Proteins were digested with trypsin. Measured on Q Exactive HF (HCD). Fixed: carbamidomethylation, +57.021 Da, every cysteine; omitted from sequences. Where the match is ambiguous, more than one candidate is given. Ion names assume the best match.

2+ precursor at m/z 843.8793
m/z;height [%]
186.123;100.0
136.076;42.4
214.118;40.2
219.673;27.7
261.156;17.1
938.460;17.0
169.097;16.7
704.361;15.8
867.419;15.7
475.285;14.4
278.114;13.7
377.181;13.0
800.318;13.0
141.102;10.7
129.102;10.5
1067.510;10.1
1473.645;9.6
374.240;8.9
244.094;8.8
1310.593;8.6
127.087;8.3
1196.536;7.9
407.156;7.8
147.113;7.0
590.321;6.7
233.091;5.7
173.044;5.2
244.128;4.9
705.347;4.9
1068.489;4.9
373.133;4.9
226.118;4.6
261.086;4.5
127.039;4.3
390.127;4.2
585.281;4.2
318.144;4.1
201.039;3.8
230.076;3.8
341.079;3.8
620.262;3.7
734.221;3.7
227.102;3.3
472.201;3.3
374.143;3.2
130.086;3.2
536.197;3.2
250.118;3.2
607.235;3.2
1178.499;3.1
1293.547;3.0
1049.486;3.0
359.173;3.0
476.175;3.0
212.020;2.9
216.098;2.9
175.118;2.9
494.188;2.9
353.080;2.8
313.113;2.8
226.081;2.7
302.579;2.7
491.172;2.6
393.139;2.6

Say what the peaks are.
y1 147.113, y2 261.156, y3 374.240, y4 475.285, y5 590.321, y6 704.361, y7 867.419, y8 938.460, y9 1067.510, y10 1196.536, y11 1310.593, y12 1473.645, b2 214.118, b3 377.181, b5 620.262, y1-H2O 129.102, y1-NH3 130.086, y2-NH3 244.128, y9-H2O 1049.486, y11-NH3 1293.547, b3-H2O 359.173, a2 186.123, internal NE-CO 216.098, internal NE-H2O 226.081, internal ND 230.076, internal NE 244.094, internal YN-CO 250.118, internal YN 278.114, internal NEE 373.133, internal YND 393.139, internal YNE 407.156, internal YNDT 494.188, internal YNEE 536.197, imm Y 136.076

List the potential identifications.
{"NVYNEEAYNDTLNK": "90%"}